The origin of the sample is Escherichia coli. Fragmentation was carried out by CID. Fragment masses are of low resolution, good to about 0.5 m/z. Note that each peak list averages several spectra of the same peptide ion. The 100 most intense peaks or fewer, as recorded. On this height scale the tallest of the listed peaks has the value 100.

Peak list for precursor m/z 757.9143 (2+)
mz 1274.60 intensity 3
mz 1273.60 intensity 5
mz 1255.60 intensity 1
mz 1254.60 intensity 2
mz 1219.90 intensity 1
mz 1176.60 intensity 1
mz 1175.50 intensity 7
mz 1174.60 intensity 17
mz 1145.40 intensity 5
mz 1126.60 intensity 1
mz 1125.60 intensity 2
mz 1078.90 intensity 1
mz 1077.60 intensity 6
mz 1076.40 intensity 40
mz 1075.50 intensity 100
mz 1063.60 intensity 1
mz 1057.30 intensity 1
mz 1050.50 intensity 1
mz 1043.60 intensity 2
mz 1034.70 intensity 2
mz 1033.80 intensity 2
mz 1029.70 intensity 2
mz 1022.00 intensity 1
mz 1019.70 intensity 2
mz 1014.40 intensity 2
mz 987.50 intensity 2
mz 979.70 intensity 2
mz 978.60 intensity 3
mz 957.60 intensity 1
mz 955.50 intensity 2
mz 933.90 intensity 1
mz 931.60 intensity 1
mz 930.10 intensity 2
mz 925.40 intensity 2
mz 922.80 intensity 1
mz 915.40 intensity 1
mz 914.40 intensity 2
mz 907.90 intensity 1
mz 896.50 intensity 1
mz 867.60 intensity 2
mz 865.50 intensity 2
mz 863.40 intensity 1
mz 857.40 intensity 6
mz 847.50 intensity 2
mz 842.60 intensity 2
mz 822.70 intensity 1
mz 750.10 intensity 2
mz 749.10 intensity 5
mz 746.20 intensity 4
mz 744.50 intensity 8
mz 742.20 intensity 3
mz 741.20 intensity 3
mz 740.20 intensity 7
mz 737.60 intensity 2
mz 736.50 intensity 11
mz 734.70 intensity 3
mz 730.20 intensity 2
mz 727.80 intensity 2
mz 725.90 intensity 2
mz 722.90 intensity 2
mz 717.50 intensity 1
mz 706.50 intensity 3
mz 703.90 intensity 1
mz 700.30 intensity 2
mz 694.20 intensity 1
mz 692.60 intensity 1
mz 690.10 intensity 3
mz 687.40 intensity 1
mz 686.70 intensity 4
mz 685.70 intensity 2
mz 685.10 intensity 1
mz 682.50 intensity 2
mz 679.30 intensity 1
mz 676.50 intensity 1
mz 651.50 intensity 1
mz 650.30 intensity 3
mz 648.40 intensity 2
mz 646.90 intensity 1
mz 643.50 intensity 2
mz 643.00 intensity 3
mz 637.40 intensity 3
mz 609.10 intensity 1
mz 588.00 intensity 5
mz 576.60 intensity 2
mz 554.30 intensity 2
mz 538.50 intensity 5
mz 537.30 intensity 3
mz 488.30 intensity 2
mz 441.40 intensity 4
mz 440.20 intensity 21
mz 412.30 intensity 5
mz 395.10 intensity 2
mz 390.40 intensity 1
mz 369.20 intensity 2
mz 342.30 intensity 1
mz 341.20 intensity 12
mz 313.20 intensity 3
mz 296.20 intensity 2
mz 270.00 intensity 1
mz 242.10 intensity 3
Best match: AAVVVPDNVLFEGGK (confidence 0.99)
Modified residues: none
Elemental formula: C69H111N17O21
Monoisotopic mass: 1513.8140 Da
Intensity explained: 55%
Bonds covered: 5 of 14
From protein: Type I restriction enzyme EcoKI methylase subunit (hsdM, P08957)
Taxon: Escherichia coli
Order not shown by the fragments: A1-V3, P6-V9, L10-E12, G13-K15
Annotation:
242.10,b3
313.20,a4
341.20,b4
412.30,a5
440.20,b5
441.40,b5 iso1
637.40,y12^2+
650.30,y6
865.50,b9
1075.50,y10
1076.40,y10 iso1
1174.60,y11
1175.50,y11 iso1
1254.60,b12
1273.60,y12
1274.60,y12 iso1